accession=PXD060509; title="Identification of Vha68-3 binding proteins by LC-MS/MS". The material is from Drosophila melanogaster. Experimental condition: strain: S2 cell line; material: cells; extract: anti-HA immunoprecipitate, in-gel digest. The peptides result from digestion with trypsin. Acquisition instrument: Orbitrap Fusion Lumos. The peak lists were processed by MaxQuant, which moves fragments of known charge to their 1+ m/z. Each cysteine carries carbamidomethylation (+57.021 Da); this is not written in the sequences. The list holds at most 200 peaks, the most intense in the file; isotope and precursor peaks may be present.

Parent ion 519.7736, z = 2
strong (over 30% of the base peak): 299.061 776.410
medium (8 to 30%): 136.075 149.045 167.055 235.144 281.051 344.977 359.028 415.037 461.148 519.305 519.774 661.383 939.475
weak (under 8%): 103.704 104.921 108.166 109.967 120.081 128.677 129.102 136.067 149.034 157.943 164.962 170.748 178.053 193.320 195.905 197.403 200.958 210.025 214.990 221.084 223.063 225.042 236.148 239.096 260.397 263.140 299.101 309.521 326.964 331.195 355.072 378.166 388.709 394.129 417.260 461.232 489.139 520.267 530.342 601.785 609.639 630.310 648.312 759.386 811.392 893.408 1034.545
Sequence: VYDMINRK (prob. 0.95)
Chemical formula: C45H75N13O13S
Calculated mass: 1037.5328 Da
Error: -0.1 ppm
Bond coverage: 5 of 7
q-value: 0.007
Stretches of unproven order: N6-K8
Annotation:
y1-H2O+	129.102
imm Y	136.075
a2+	235.144
a2+ iso1	236.148
b2+	263.140
y5++	331.195
b3+	378.166
y6++	388.709
y3+	417.260
y7-H2O++	461.232
precursor++	519.774
y4+	530.342
y5+	661.383
y6-NH3+	759.386
y6+	776.410
y7+	939.475